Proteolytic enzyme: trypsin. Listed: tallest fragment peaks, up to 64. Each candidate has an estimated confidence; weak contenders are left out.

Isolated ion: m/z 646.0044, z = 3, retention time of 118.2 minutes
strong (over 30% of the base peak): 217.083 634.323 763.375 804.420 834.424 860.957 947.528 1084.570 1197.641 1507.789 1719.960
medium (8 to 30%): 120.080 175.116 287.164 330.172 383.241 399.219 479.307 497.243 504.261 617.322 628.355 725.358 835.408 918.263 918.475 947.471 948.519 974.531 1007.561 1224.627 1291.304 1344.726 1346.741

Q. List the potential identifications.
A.
  TDLVYFLHIAEPQFSR: high, 99%

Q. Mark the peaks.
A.
1507.789	y(12)
634.323	y(5)
1084.570	y(9)
834.424	y(7)
1719.960	y(14)
217.083	b(2)
763.375	y(6)
1197.641	y(10)
1344.726	y(11)
617.322	y(5)-17
330.172	b(3)
120.080	Imm-F
175.116	y(1)